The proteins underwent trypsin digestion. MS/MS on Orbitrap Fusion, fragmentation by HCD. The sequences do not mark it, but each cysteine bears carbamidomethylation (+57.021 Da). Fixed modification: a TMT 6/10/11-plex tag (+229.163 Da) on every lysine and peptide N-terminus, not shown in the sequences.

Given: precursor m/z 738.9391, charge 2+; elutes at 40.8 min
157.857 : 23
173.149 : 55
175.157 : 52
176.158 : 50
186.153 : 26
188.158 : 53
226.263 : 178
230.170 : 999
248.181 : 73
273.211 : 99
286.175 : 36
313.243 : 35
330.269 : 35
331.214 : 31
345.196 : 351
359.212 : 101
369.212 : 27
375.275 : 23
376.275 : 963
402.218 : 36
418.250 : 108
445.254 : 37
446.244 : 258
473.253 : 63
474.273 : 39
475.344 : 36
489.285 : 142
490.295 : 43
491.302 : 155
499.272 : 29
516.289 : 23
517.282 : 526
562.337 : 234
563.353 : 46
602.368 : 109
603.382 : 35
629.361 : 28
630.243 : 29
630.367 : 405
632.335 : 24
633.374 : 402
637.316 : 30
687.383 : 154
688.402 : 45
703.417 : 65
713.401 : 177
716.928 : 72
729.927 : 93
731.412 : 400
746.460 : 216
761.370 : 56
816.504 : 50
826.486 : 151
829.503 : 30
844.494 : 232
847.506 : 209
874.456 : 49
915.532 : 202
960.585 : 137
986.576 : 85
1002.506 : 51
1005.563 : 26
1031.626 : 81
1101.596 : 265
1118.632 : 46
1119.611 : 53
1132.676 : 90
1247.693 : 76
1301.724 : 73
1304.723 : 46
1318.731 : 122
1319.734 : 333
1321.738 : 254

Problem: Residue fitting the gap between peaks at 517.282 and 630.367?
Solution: Gap 113.085: leucine or isoleucine (L/I), residue mass 113.084.

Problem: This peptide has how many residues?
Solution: 10 residues in total.

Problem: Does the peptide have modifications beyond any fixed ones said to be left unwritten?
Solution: No modifications to list.

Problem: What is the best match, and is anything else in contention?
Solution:
1. DTALTIAADK 0.99

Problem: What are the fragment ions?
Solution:
- 230.170: intact tag
- 286.175: internal TAL
- 345.196: b1
- 376.275: y1
- 418.250: a2
- 446.244: b2
- 474.273: y2-NH3
- 489.285: a3
- 491.302: y2
- 499.272: b3-H2O
- 517.282: b3
- 562.337: y3
- 602.368: a4
- 630.367: b4
- 633.374: y4
- 703.417: a5
- 713.401: b5-H2O
- 729.927: prec-H2O^2
- 731.412: b5
- 746.460: y5
- 816.504: a6
- 826.486: b6-H2O
- 829.503: y6-H2O
- 844.494: b6
- 847.506: y6
- 915.532: b7
- 960.585: y7
- 986.576: b8
- 1031.626: y8
- 1101.596: b9
- 1132.676: y9